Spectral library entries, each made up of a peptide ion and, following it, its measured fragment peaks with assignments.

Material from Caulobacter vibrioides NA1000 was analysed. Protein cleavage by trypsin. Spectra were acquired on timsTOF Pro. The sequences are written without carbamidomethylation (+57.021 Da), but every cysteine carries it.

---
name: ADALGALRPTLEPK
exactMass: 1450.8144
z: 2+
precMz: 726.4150
masses: [199.105,244.163,244.185,245.186,357.192,373.207,406.773,435.882,463.784,471.269,494.302,531.808,541.293,560.328,584.797,587.333,590.323,596.332,604.831,624.732,634.880,684.386,684.403,717.402,728.923,751.397,753.225,768.434,953.572,1023.599,1051.620,1062.638,1080.634,1081.631,1208.657,1208.669,1265.747,1451.818]
heights: [14,66,16,19,14,29,12,18,20,11,23,11,16,21,22,14,13,11,17,13,27,18,17,29,10,11,14,17,12,20,11,12,10,36,89,31,46,1000]
assignment: [null,"y2",null,null,null,"y3",null,null,null,null,null,null,null,null,null,"y5",null,null,"b12++",null,null,"y6",null,"p-H2O++",null,"b8-NH3",null,"b8","y8",null,null,null,null,"y10",null,"b12","y12","p"]
Assignment confidence: near certain, 99%

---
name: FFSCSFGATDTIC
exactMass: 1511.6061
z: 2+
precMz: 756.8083
masses: [229.116,234.095,268.147,276.116,277.107,292.130,292.143,318.128,330.161,344.139,345.136,347.157,349.178,364.160,382.169,424.134,431.210,431.233,434.181,447.205,453.199,454.238,474.216,475.199,486.767,490.193,492.152,500.176,508.208,522.171,524.160,530.239,538.227,541.256,543.201,548.253,556.226,561.228,575.247,576.740,576.793,577.254,584.216,589.242,589.842,591.243,594.234,600.624,607.357,609.252,609.290,611.243,612.214,614.221,630.298,639.294,645.270,649.367,655.260,663.282,664.273,672.309,678.341,721.613,724.304,726.825,738.317,739.280,744.321,748.306,749.349,758.829,776.308,797.432,807.323,815.365,840.325,840.347,859.358,876.372,886.345,887.347,900.366,904.397,927.383,928.353,935.381,944.382,971.385,1005.420,1077.531,1102.452,1120.429,1200.464,1203.470,1221.506,1222.480,1237.687,1291.570,1316.565]
heights: [193,166,154,238,190,313,169,385,178,178,160,160,151,187,322,199,145,175,238,181,169,163,193,214,190,184,163,184,151,157,154,145,256,473,217,208,473,256,262,187,193,205,262,214,226,145,154,220,169,632,172,313,169,148,202,172,319,160,175,148,172,193,148,178,163,235,271,1000,154,337,202,145,199,148,163,154,184,262,280,148,184,349,163,196,268,322,163,172,172,316,154,178,497,319,918,178,262,632,229,262]
assignment: [null,null,null,null,null,"y2",null,"internal TDT",null,null,null,null,null,"b3-H2O","b3",null,"internal TDTI",null,null,null,null,null,null,null,null,"y4-H2O",null,null,"y4",null,null,null,null,null,null,null,null,null,null,null,null,null,null,null,null,"y5-H2O",null,null,null,"y5",null,null,null,null,null,null,null,null,null,null,null,null,null,null,null,null,null,null,null,"p-NH3++",null,null,"b6",null,null,null,null,null,null,null,"b8-H2O",null,null,null,null,null,null,null,null,"b9",null,"b10-H2O","b10","y11-H2O","b11-H2O","b11",null,null,null,"b12-H2O"]
Assignment confidence: near certain, 99%

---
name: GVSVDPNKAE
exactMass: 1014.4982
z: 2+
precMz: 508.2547
masses: [212.098,215.101,226.116,243.140,244.126,280.149,297.183,297.191,298.175,298.642,302.132,302.140,314.182,315.188,315.197,315.205,319.640,323.166,325.180,327.127,327.662,337.163,338.164,340.179,340.197,341.190,346.703,347.185,347.191,347.210,393.214,394.202,399.518,411.096,411.233,412.226,427.178,428.233,429.242,430.225,437.206,438.194,440.214,454.228,455.223,458.224,461.211,461.223,461.237,467.732,471.221,471.240,485.235,526.262,537.263,538.252,540.268,541.265,549.302,555.275,558.286,559.361,580.240,597.292,609.292,624.297,624.329,625.314,626.302,641.322,651.302,655.289,658.349,673.313,673.381,694.340,712.357,755.357,772.382,779.394,797.414,821.456,841.399,850.444,859.378,859.415,860.450,868.449,879.406,898.391,980.480,997.486]
heights: [12,14,34,18,50,14,50,52,23,14,83,31,14,14,19,11,14,32,62,36,11,11,14,21,147,22,11,75,53,13,18,31,10,12,112,24,19,12,23,50,21,66,32,10,196,47,23,29,59,11,19,11,12,138,12,15,143,81,11,14,1000,14,12,11,12,19,26,14,13,48,16,118,25,775,11,14,114,26,245,28,41,114,61,21,18,599,24,80,44,10,35,65]
assignment: [null,"internal VD","b3-H2O",null,"b3",null,null,null,null,null,"internal SVD",null,"internal NKA",null,null,null,null,null,null,"internal DPN",null,"y6++",null,null,"internal PNK",null,null,null,"y3",null,null,null,null,null,"internal PNKA",null,null,null,null,null,null,null,"b5-H2O",null,"internal DPNK","b5",null,null,"y4",null,null,null,null,null,"b6-H2O",null,null,"y5-NH3",null,"b6","y5",null,null,null,null,null,null,null,null,null,"b7-H2O",null,null,"y6",null,null,null,"y7-NH3","y7","b8-H2O","b8",null,"y8-H2O","b9-H2O",null,"y8",null,"b9",null,null,null,null]
Assignment confidence: near certain, 99%

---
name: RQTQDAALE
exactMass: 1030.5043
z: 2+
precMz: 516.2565
masses: [260.194,261.142,291.583,298.136,315.149,327.665,333.148,333.657,341.662,345.142,350.668,367.091,369.139,369.665,371.183,378.183,386.211,391.127,398.708,407.214,414.165,414.716,419.165,421.012,428.646,428.738,438.063,439.234,446.081,461.683,468.581,472.235,474.751,486.285,486.732,492.257,514.273,531.293,540.280,557.305,557.322,563.127,594.204,611.285,613.127,622.317,629.257,629.301,630.314,631.300,648.306,659.323,659.344,673.348,681.368,699.353,700.316,700.336,700.363,716.416,743.382,745.125,745.397,754.382,755.368,771.083,771.372,771.540,773.411,776.854,793.390,795.394,836.407,856.458,883.455,884.458,995.438]
heights: [27,99,23,26,18,31,39,39,20,16,22,23,10,27,15,14,11,12,14,29,17,15,20,13,23,28,28,12,18,21,17,11,20,15,18,15,20,20,12,27,19,12,13,13,15,16,18,196,16,14,11,18,15,19,13,16,50,188,23,14,135,15,13,16,34,12,1000,12,13,11,18,13,13,84,10,175,11]
assignment: [null,"y2",null,null,"b5++",null,null,null,"b6-H2O++","internal TQD","b6++",null,null,null,null,null,"b3",null,null,null,null,null,null,null,null,null,null,null,null,null,null,null,null,null,null,null,"b4",null,null,null,null,null,null,"b5-H2O",null,null,null,"b5",null,null,null,null,null,null,null,null,null,"b6",null,null,"a7",null,null,null,null,null,"b7",null,null,null,null,null,null,"a8",null,"b8",null]
Assignment confidence: near certain, 98%